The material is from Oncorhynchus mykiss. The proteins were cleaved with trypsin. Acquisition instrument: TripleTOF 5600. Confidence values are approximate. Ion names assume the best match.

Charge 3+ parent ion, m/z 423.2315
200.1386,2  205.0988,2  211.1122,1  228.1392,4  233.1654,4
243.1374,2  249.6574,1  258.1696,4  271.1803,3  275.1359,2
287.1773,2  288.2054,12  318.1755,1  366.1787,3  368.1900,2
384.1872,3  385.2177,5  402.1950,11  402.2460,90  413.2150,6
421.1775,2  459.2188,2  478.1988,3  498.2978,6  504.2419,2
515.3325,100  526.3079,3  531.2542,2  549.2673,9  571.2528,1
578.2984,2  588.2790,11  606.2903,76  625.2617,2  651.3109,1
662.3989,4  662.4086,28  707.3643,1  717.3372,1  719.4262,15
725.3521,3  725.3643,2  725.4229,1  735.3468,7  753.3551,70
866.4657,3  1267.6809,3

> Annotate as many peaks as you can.
int. FG 205.0988 | y4-NH3 2+ 249.6574 | y4 2+ 258.1696 | y2-NH3 271.1803 | b5 2+ 275.1359 | y2 288.2054 | b4-H2O 384.1872 | y3-NH3 385.2177 | b4 402.1950 | y3 402.2460 | y4-NH3 498.2978 | y4 515.3325 | b5-H2O 531.2542 | b5 549.2673 | b6-H2O 588.2790 | b6 606.2903 | y5 662.3989 | y6 719.4262 | a7 725.3643 | b7-H2O 735.3468 | b7 753.3551 | p 1267.6809

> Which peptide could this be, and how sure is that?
{"KGTDFGFLNLR": "99%"}

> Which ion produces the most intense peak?
The peak at m/z 515.3325 is the ion y4, which here means the last 4 residues (LNLR), charge 1+.

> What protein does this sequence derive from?
Serotransferrin (tfa, A0A8C7V6K1), residues 112 to 122; number of other genes with the same peptide: 2.

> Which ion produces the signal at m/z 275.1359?
That's b5 2+ at m/z 275.1359, in other words the first 5 residues (KGTDF), charge 2+.